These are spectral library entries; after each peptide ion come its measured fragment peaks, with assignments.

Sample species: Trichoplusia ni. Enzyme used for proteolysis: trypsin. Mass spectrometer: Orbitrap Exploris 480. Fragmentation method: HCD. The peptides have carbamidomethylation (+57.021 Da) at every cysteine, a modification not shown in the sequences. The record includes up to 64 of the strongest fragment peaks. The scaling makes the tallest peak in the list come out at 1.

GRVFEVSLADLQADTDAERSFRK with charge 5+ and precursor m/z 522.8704
* 120.0806 -> 0.29 <Imm-F>
* 129.0657 -> 0.05
* 129.1022 -> 0.06 <y1-H2O>
* 157.1334 -> 0.06 <int LA-CO>
* 173.1281 -> 0.53 <int SL-CO>
* 185.1280 -> 0.05 <int LA>
* 187.0710 -> 0.06 <int AD>
* 197.1029 -> 0.05 <b2-NH3>
* 201.1229 -> 0.36 <int SL>
* 214.1293 -> 0.04 <b2>
* 216.6387 -> 0.07
* 242.1495 -> 0.05 <int LQ>
* 272.1595 -> 0.06 <int SLA>
* 281.1603 -> 0.07
* 295.1580 -> 0.07 <b5++>
* 300.1551 -> 0.15 <int LAD>
* 313.2002 -> 0.05 <b3>
* 330.6949 -> 0.08
* 347.2105 -> 0.05 <y5++>
* 383.2029 -> 0.08
* 387.1869 -> 0.11 <int SLAD>
* 432.2712 -> 0.05 <y3-H2O>
* 447.2503 -> 0.24 <y7++>
* 460.2660 -> 0.17 <b4>
* 469.2302 -> 0.07
* 491.2402 -> 0.13
* 504.7635 -> 0.14 <y8++>
* 537.7807 -> 0.05 <b10++>
* 548.7541 -> 0.16
* 555.2877 -> 0.47 <y9++>
* 561.3135 -> 0.15 <a5>
* 584.2731 -> 0.23
* 585.3384 -> 0.05
* 589.3085 -> 0.88 <b5>
* 604.2913 -> 0.07 <y10-NH3++>
* 612.8011 -> 0.44 <y10++>
* 639.3132 -> 0.07 <y11-H2O++>
* 639.8018 -> 0.13 <y11-NH3++>
* 648.3197 -> 1.00 <y11++>
* 660.3830 -> 0.07 <a6>
* 688.3773 -> 0.23 <b6>
* 694.8306 -> 0.05
* 703.3437 -> 0.06 <y12-H2O++>
* 703.8371 -> 0.35 <y12-NH3++>
* 712.3492 -> 0.42 <y12++>
* 714.3867 -> 0.04
* 721.3253 -> 0.06
* 722.3282 -> 0.06
* 723.3314 -> 0.09
* 732.4034 -> 0.08
* 751.8740 -> 0.04
* 757.3981 -> 0.19 <b7-H2O>
* 762.3573 -> 0.06
* 768.8913 -> 0.24 <y13++>
* 775.4089 -> 0.20 <b7>
* 797.8765 -> 0.09
* 817.8923 -> 0.06 <y14-NH3++>
* 826.4037 -> 0.25 <y14++>
* 852.9176 -> 0.04 <y15-H2O++>
* 853.4162 -> 0.09 <y15-NH3++>
* 861.9230 -> 0.44 <y15++>
* 982.4634 -> 0.05
* 1056.5507 -> 0.05 <b10-H2O>
* 1074.5569 -> 0.16 <b10>
How sure: almost certain, 99%

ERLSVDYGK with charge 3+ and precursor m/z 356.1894
* 120.0807 -> 0.02
* 124.0757 -> 0.02
* 129.1022 -> 0.47 <y1-H2O>
* 130.0863 -> 0.24 <y1-NH3>
* 136.0757 -> 0.33 <Imm-Y>
* 141.1021 -> 0.07
* 147.1128 -> 0.33 <y1>
* 159.1128 -> 0.09
* 169.0972 -> 0.03
* 175.5892 -> 0.02 <y3-NH3++>
* 177.1182 -> 0.09
* 184.1025 -> 0.02 <y3++>
* 186.1235 -> 0.22 <y2-H2O>
* 187.1076 -> 0.11 <y2-NH3>
* 204.1341 -> 1.00 <y2>
* 211.6293 -> 0.05
* 215.1029 -> 0.04 <int VD>
* 220.6344 -> 0.09
* 224.0975 -> 0.02
* 225.6263 -> 0.05
* 229.6397 -> 0.05
* 233.0918 -> 0.03
* 234.1396 -> 0.18
* 234.6302 -> 0.08 <b4-H2O++>
* 240.1454 -> 0.03
* 241.6152 -> 0.02 <y4++>
* 243.1453 -> 0.02
* 243.6360 -> 0.03 <b4++>
* 251.1019 -> 0.33 <int DY-CO>
* 261.1633 -> 0.09
* 268.1402 -> 0.21 <b2-H2O>
* 269.1241 -> 0.22 <b2-NH3>
* 270.1685 -> 0.06
* 279.0976 -> 0.08 <int DY>
* 279.1737 -> 0.05
* 286.1511 -> 0.26 <b2>
* 329.2298 -> 0.02
* 353.2299 -> 0.07
* 367.1974 -> 0.60 <y3>
* 371.2400 -> 0.11 <a3>
* 381.2242 -> 0.12 <b3-H2O>
* 385.2193 -> 0.04
* 398.2516 -> 0.03
* 399.2347 -> 0.16 <b3>
* 440.2613 -> 0.11
* 442.2765 -> 0.03
* 447.1851 -> 0.03
* 450.2455 -> 0.14
* 456.2556 -> 0.05
* 458.2718 -> 0.27 <a4>
* 464.2135 -> 0.13 <y4-H2O>
* 465.1938 -> 0.05 <y4-NH3>
* 468.2562 -> 0.76 <b4-H2O>
* 482.2243 -> 0.69 <y4>
* 486.2668 -> 0.91 <b4>
* 539.3304 -> 0.09
* 557.3400 -> 0.13 <a5>
* 563.2817 -> 0.02 <y5-H2O>
* 567.3248 -> 0.08 <b5-H2O>
* 581.2917 -> 0.07 <y5>
* 585.3356 -> 0.09 <b5>
* 668.3270 -> 0.02 <y6>
* 682.3515 -> 0.05 <b6-H2O>
* 700.3622 -> 0.09 <b6>
How sure: almost certain, 99%

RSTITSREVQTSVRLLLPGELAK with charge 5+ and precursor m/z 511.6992
* 129.1020 -> 0.09 <y1-H2O>
* 130.0862 -> 0.07 <y1-NH3>
* 147.1126 -> 0.09 <y1>
* 155.0812 -> 0.04 <int PG>
* 186.1236 -> 0.02
* 218.1495 -> 0.10 <y2>
* 284.1238 -> 0.14 <int PGE>
* 298.6734 -> 0.02 <y6-H2O++>
* 300.1546 -> 0.05 <int GEL>
* 307.6785 -> 0.51 <y6++>
* 331.2335 -> 0.08 <y3>
* 345.1876 -> 0.10 <b3>
* 369.2122 -> 0.04
* 371.1920 -> 0.02 <int GELA>
* 397.2072 -> 0.08 <int LPGE>
* 440.2485 -> 0.04
* 442.2601 -> 0.02
* 452.2528 -> 0.02
* 458.2715 -> 0.05 <b4>
* 460.2753 -> 0.04 <y4>
* 466.2503 -> 0.05 <b8++>
* 468.2449 -> 0.06 <int PGELA>
* 486.2558 -> 0.02
* 501.7873 -> 0.02
* 515.7846 -> 0.09 <b9++>
* 517.2975 -> 0.24 <y5>
* 524.2979 -> 0.05
* 528.6244 -> 0.04
* 534.6283 -> 0.31 <b14+++>
* 557.3222 -> 0.02
* 560.6428 -> 0.02
* 562.9908 -> 0.17
* 566.3220 -> 0.03
* 571.9932 -> 0.08
* 572.3239 -> 0.38 <b15+++>
* 579.8143 -> 0.06 <b10++>
* 594.6857 -> 0.03
* 595.0119 -> 0.05
* 595.3492 -> 0.06
* 596.3387 -> 0.03 <y6-H2O>
* 598.3409 -> 0.02
* 600.6858 -> 0.51
* 604.0153 -> 0.05
* 604.3467 -> 0.08
* 604.8891 -> 0.02 <y11++>
* 609.6913 -> 0.05
* 610.0179 -> 1.00 <b16+++>
* 614.3501 -> 0.56 <y6>
* 632.3758 -> 0.04
* 638.3807 -> 0.50
* 641.7077 -> 0.03
* 647.7128 -> 0.52 <b17+++>
* 648.9073 -> 0.02
* 666.0567 -> 0.02 <y18+++>
* 693.7358 -> 0.02
* 694.0659 -> 0.04
* 698.9282 -> 0.06 <y13++>
* 699.0682 -> 0.04 <b19+++>
* 699.4126 -> 0.06
* 792.9233 -> 0.03 <b14-NH3++>
* 810.4147 -> 0.02
* 849.4727 -> 0.02 <b15-NH3++>
* 849.9722 -> 0.02 <b15-NH3++ isotope>
* 884.4940 -> 0.02
How sure: almost certain, 99%

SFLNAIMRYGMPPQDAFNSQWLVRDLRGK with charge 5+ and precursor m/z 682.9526
* 120.0806 -> 0.65 <Imm-F>
* 136.0756 -> 0.08 <Imm-Y>
* 186.0871 -> 0.05 <int NA>
* 195.1128 -> 0.08 <int PP>
* 207.1123 -> 1.00 <a2>
* 212.1386 -> 0.09
* 228.1333 -> 0.11 <int LN>
* 233.1642 -> 0.06
* 235.1070 -> 0.36 <b2>
* 299.1719 -> 0.07 <int LNA>
* 323.1708 -> 0.11 <int PPQ>
* 341.1453 -> 0.08 <int PQD>
* 348.1924 -> 0.06 <b3>
* 438.1971 -> 0.44 <int PPQD>
* 473.3176 -> 0.30 <y4>
* 509.2353 -> 0.08 <int PPQDA>
* 533.2739 -> 0.05 <b5>
* 571.8425 -> 0.06 <y9++>
* 577.2930 -> 0.14 <b10++>
* 604.8135 -> 0.05
* 615.3421 -> 0.07
* 635.8729 -> 0.06 <y10++>
* 662.3742 -> 0.07
* 667.3433 -> 0.08
* 672.3619 -> 0.09
* 677.3578 -> 0.06 <y17+++>
* 679.3871 -> 0.24 <y11++>
* 703.7035 -> 0.05
* 704.0323 -> 0.14
* 709.7064 -> 0.51 <y18+++>
* 723.3447 -> 0.06
* 727.8990 -> 0.11 <y12-NH3++>
* 736.4094 -> 0.62 <y12++>
* 745.8958 -> 0.06
* 748.8637 -> 0.06
* 752.3603 -> 0.06
* 801.4328 -> 0.09 <y13-NH3++>
* 809.9434 -> 0.63 <y13++>
* 823.3934 -> 0.09
* 836.9542 -> 0.06 <y14-NH3++>
* 838.9305 -> 0.06
* 839.4293 -> 0.07
* 845.4597 -> 0.33 <y14++>
* 894.4637 -> 0.10 <y15-NH3++>
* 902.9735 -> 0.63 <y15++>
* 919.4856 -> 0.06
* 922.4622 -> 0.06 <y23+++>
* 922.7987 -> 0.12 <y23+++ isotope>
* 937.4343 -> 0.25
* 958.4882 -> 0.13 <y16-NH3++>
* 960.1586 -> 0.08 <y24+++>
* 967.0039 -> 0.18 <y16++>
* 983.8348 -> 0.10 <y25+++>
* 1007.0225 -> 0.06 <y17-NH3++>
* 1015.5288 -> 0.33 <y17++>
* 1021.8538 -> 0.06 <y26+++>
* 1022.5206 -> 0.14
* 1050.5193 -> 0.33
* 1064.0585 -> 0.08 <y18++>
* 1076.4690 -> 0.05
* 1146.5653 -> 0.05
* 1153.5830 -> 0.15 <b10>
* 1256.6310 -> 0.06 <a11>
* 1284.6213 -> 0.23 <b11>
How sure: almost certain, 99%

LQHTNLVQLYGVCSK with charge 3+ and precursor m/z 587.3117
* 120.0808 -> 0.10
* 129.1020 -> 0.31 <y1-H2O>
* 130.0861 -> 0.24 <y1-NH3>
* 133.0428 -> 0.12 <Imm-C(cam)>
* 136.0756 -> 0.70 <Imm-Y>
* 147.1126 -> 0.22 <y1>
* 204.1342 -> 0.21
* 209.1032 -> 0.11
* 214.1550 -> 0.10 <a2>
* 221.0918 -> 0.08 <int YG>
* 228.1341 -> 0.15 <int NL>
* 234.1449 -> 0.23 <y2>
* 235.1186 -> 0.33
* 249.1593 -> 0.09
* 297.6546 -> 0.10 <b5++>
* 314.1349 -> 0.16
* 317.1267 -> 0.10 <int GVC>
* 322.1878 -> 0.16
* 331.6850 -> 0.14
* 340.1976 -> 0.32
* 357.1678 -> 0.10 <y6++>
* 379.2089 -> 0.10 <b3>
* 381.2199 -> 0.10
* 389.7319 -> 0.08
* 390.2333 -> 0.11
* 394.1749 -> 0.76 <y3>
* 411.1875 -> 0.09
* 445.2083 -> 0.13
* 466.2426 -> 0.12 <int HTNL>
* 468.7310 -> 0.11 <y8-H2O++>
* 480.2573 -> 0.10 <b4>
* 493.2442 -> 0.14 <y4>
* 550.2648 -> 0.88 <y5>
* 575.2601 -> 0.09
* 576.2924 -> 0.10 <b5-H2O>
* 577.2769 -> 0.14 <b5-NH3>
* 578.9758 -> 0.11
* 582.2699 -> 0.12
* 583.2751 -> 0.13
* 585.2712 -> 0.09
* 593.2675 -> 0.15
* 594.3012 -> 0.34 <b5>
* 632.2783 -> 0.11
* 634.3550 -> 0.11
* 650.2927 -> 0.11
* 679.3893 -> 0.14 <a6>
* 690.3661 -> 0.15 <b6-NH3>
* 707.3831 -> 1.00 <b6>
* 713.3273 -> 0.93 <y6>
* 778.4633 -> 0.09
* 790.9215 -> 0.09
* 791.4204 -> 0.13
* 806.4547 -> 0.29 <b7>
* 819.4307 -> 0.20
* 826.4105 -> 0.45 <y7>
* 836.3922 -> 0.09
* 837.3901 -> 0.10
* 934.5132 -> 0.25 <b8>
* 936.4559 -> 0.09 <y8-H2O>
* 937.4438 -> 0.36 <y8-NH3>
* 954.4709 -> 0.23 <y8>
* 1012.5808 -> 0.08
* 1267.7024 -> 0.08
* 1324.7229 -> 0.13
How sure: almost certain, 99%